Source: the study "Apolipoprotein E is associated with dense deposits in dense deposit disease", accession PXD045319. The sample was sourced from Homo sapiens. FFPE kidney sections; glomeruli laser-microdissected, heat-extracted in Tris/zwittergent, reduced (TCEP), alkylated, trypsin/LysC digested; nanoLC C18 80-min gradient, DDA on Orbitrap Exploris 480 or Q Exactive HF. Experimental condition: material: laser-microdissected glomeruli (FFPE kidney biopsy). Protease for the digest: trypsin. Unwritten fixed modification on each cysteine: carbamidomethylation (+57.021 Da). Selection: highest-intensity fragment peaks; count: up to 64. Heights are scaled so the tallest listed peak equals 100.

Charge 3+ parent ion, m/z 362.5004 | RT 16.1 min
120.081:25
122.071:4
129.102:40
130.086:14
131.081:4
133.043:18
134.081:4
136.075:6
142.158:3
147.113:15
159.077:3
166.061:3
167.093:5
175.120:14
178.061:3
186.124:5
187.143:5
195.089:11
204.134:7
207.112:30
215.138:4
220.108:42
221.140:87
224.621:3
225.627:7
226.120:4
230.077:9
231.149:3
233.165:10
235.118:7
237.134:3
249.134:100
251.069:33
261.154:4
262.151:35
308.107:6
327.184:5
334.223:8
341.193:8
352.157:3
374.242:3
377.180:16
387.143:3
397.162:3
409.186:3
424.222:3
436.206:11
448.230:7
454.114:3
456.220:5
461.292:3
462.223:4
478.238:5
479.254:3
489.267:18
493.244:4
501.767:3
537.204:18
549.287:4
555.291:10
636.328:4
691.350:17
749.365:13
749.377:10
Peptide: KCFLCDSR, favoured; or KCFICDSR, outside chance
These differ only by I and L, which have the same mass.
Measured neutral mass: 1084.479 Da
Assigned peaks (best match):
262.15 y2
120.08 Imm-F
133.04 Imm-C(cam)
537.20 y4
377.18 y3
175.12 y1
436.21 b3
549.29 b4